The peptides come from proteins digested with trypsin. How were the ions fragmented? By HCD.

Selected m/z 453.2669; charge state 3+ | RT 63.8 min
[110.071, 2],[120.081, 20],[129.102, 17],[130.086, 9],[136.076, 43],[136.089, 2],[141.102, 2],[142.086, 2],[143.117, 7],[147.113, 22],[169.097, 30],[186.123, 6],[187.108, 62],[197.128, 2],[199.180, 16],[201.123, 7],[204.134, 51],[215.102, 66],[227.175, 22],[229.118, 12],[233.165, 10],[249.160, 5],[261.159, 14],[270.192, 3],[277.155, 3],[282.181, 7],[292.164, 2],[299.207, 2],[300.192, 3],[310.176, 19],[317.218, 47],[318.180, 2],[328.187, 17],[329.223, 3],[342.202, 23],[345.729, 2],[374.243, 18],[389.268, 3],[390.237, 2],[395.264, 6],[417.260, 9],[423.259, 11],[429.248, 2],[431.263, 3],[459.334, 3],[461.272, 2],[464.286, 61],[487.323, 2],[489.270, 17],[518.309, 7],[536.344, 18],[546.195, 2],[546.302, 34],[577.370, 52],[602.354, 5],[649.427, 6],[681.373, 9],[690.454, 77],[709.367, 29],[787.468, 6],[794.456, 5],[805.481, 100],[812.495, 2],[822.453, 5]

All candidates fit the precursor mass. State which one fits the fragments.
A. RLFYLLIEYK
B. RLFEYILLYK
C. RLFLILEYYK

Candidate B.

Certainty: very strong
Peak identities: 120.081 is imm. F | 129.102 is y1-H2O | 130.086 is y1-NH3 | 136.076 is imm. Y | 147.113 is y1 | 270.192 is b2 | 292.164 is y2-H2O | 310.176 is y2 | 389.268 is a3 | 390.237 is internal YIL | 417.260 is b3 | 423.259 is y3 | 518.309 is a4 | 536.344 is y4 | 546.302 is b4 | 649.427 is y5 | 681.373 is a5 | 709.367 is b5 | 794.456 is a6 | 812.495 is y6 | 822.453 is b6
Likely also present: VDLLFLGK, 2+, precursor 452.78. Ions: 204.134 is y2 | 215.102 is b2 | 317.218 is y3 | 328.187 is b3 | 464.286 is y4 | 577.370 is y5 | 690.454 is y6 | 805.481 is y7